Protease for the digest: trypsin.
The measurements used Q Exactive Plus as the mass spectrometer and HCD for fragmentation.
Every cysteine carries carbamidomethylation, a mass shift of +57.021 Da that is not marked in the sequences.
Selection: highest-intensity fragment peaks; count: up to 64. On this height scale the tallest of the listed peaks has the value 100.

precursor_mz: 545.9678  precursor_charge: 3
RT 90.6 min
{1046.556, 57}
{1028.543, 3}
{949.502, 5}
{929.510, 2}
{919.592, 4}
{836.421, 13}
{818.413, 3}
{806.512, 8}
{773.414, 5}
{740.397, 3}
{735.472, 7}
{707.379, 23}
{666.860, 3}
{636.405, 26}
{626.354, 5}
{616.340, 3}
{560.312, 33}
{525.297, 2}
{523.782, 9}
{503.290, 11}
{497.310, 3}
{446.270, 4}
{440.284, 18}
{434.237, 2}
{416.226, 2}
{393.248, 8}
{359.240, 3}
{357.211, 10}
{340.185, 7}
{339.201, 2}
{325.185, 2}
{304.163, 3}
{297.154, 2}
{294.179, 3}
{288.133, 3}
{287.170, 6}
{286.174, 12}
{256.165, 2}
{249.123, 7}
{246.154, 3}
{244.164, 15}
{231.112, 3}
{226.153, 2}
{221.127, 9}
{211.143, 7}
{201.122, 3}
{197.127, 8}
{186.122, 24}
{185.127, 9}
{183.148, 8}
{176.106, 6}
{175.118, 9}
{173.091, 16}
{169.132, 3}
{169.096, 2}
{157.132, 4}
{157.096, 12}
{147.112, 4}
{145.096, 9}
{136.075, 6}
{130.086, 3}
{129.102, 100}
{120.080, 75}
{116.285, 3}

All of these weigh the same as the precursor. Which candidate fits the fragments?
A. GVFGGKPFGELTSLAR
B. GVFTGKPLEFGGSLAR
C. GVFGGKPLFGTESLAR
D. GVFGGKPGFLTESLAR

The answer is B. How many b and y ions does each candidate match? 8 for A, 17 for B, 8 for C and 8 for D.

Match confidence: confident
Peak assignments:
- imm(F), 120.08
- a2, 129.10
- b2, 157.10
- internal LA-CO, 157.13
- y1, 175.12
- internal PL-CO, 183.15
- internal LA, 185.13
- internal GK, 186.12
- internal SL, 201.12
- internal PL, 211.14
- internal FT-CO, 221.13
- internal KP, 226.15
- internal FT-H2O, 231.11
- y2, 246.15
- internal FT, 249.12
- internal TGK, 287.17
- b3, 304.16
- internal PLE, 340.19
- y3, 359.24
- internal FTGK, 434.24
- y4, 446.27
- y5, 503.29
- y10++, 523.78
- y6, 560.31
- y12++, 616.34
- y13++, 666.86
- y7, 707.38
- y14++, 740.40
- y8-H2O, 818.41
- y8, 836.42
- b9, 929.51
- y9, 949.50
- y10-H2O, 1028.54
- y10, 1046.56